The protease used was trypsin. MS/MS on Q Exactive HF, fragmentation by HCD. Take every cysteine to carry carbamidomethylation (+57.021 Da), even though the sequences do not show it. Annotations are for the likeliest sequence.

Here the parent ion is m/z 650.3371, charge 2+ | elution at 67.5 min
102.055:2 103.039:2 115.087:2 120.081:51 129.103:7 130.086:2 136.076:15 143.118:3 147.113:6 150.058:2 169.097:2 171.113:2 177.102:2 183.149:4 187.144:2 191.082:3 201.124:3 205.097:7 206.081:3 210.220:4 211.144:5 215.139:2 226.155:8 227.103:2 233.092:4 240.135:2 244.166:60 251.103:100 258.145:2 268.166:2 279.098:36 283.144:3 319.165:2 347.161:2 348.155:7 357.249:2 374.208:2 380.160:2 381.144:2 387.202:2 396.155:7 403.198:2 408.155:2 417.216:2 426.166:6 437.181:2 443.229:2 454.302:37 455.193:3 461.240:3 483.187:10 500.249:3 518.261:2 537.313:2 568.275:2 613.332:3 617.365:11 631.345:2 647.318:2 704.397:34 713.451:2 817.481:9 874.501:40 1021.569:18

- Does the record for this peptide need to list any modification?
  No reportable modification.

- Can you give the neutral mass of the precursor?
  1298.660 Da, i.e. (m/z − 1.00728) × 2.

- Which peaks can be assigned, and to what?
  147.113 y1 +K, 244.166 y2 +P, 357.249 y3 +L, 454.302 y4 +P, 617.365 y5 +Y, 704.397 y6 +S, 817.481 y7 +I, 874.501 y8 +G, 1021.569 y9 +F, 279.098 b2 +DY, 426.166 b3 +F, 483.187 b4 +G, 129.103 y1-H2O, 130.086 y1-NH3, 226.155 y2-H2O, 408.155 b3-H2O, 251.103 a2, 455.193 a4, 143.118 internal GI-CO, 171.113 internal GI, 177.102 internal FG-CO, 183.149 internal PL-CO, 201.124 internal IS, 205.097 internal FG, 211.144 internal PL, 240.135 internal GIS-H2O, 258.145 internal GIS, 348.155 internal SYP, 374.208 internal YPL, 461.240 internal ISYP, 120.081 imm. F, 136.076 imm. Y

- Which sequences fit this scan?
  DYFGISYPLPK (prob. 0.99)

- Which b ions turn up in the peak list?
  b2, b3 and b4.

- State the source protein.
  Aminopeptidase (LOC116307796, A0A6P8J852, Actinia tenebrosa), residues 292 to 302.

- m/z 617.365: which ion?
  For m/z 617.365, the assignment is y5: the last 5 residues (YPLPK), charge 1+.